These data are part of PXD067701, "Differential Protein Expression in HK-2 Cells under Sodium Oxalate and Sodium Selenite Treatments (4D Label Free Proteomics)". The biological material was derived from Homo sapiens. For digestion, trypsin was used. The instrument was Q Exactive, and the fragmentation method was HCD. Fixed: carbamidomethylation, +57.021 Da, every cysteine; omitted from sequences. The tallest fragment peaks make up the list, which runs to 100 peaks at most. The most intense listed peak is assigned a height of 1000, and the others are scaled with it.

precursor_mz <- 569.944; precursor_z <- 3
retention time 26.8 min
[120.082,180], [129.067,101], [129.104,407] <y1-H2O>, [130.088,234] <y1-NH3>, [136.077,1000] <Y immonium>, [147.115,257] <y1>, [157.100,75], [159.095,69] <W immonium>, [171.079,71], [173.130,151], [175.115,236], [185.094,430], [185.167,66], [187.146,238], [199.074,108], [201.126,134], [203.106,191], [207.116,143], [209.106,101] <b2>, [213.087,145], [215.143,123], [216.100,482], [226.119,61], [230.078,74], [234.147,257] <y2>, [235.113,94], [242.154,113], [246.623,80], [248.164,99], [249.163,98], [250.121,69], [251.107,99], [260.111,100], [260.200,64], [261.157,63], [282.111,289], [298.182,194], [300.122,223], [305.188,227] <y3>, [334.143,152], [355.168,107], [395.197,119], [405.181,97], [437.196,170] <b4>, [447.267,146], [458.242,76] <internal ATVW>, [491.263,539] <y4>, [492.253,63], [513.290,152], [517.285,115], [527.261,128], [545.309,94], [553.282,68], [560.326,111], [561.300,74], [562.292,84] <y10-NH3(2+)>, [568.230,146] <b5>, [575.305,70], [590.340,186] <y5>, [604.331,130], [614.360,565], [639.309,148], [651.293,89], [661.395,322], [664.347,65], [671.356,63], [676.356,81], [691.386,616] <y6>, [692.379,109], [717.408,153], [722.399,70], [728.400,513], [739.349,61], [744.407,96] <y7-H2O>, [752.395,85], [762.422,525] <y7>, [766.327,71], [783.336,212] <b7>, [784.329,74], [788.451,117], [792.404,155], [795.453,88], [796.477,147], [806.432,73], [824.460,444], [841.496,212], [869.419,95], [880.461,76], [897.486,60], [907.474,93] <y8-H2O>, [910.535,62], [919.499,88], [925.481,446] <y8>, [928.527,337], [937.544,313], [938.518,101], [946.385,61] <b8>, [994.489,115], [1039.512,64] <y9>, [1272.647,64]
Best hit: AHNNMTNYATVWASK - very high, 99%
Modified residues: none | Elemental formula: C74H110N22O23S | Theoretical neutral mass: 1706.7835 Da | Intensity explained: 34% | Cleavages seen: 12 of 14 | Observed mass: 1706.810 Da | Order not fixed by the main ion series: A1-H2